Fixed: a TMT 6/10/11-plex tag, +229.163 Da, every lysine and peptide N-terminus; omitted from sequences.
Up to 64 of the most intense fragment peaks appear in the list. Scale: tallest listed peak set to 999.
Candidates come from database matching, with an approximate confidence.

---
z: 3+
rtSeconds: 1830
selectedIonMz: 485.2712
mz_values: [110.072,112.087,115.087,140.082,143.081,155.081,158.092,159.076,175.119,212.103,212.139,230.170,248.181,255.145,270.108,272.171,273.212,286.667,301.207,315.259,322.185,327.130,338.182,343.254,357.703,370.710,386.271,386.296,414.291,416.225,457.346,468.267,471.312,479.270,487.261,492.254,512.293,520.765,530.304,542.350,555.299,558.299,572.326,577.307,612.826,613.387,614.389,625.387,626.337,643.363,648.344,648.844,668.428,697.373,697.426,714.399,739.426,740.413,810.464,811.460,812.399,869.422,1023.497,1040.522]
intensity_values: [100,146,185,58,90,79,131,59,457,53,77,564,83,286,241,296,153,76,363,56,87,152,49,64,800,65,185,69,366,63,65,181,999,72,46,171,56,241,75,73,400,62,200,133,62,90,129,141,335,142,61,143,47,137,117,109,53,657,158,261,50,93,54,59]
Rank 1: ALGPGDAASGRPR
Estimated confidence: 99%
Alternatives: none in contention
Calculated mass: 1452.8000 Da
Precursor mass error: -5.7 ppm
Cleavages seen: 9 of 12
Protein match: Proline rich basic protein 1 (PROB1, F6PI64)
Protein's organism: Equus caballus
Residues the ladder does not order: P4-G5, S9-R11
Fragment annotation: 112.087 (imm R-NH3), 115.087 (int AA-CO), 143.081 (int AA), 155.081 (int GP), 158.092 (y1-NH3), 159.076 (int AS), 175.119 (y1), 212.103 (int GPG), 230.170 (tag ion), 255.145 (y2-NH3), 270.108 (int PGD), 272.171 (y2), 273.212 (a1), 286.667 (y5²⁺), 301.207 (b1), 322.185 (y6²⁺), 327.130 (int GPGD), 357.703 (y7²⁺), 386.296 (a2), 414.291 (b2), 468.267 (y4-NH3), 471.312 (b3), 479.270 (parent-H2O³⁺), 492.254 (y10²⁺), 520.765 (y11²⁺), 555.299 (y5-NH3), 572.326 (y5), 577.307 (y12²⁺), 625.387 (b5), 626.337 (y6-NH3), 643.363 (y6), 697.373 (y7-NH3), 714.399 (y7), 740.413 (b6), 812.399 (y8-NH3), 869.422 (y9-NH3), 1023.497 (y11-NH3), 1040.522 (y11)

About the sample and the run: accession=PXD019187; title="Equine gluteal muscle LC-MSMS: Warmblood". The biological material was derived from Equus caballus. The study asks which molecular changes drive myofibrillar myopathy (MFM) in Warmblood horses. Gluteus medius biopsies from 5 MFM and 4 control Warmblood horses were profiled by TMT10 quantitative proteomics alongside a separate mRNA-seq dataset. Conditions of this sample: strain: Warmblood; material: gluteus medius muscle; mixed groups: myofibrillar myopathy and control horses in one TMT10 set; extract: RIPA buffer protein extract, tryptic peptides. Protease: trypsin. Acquisition was done on Q Exactive HF.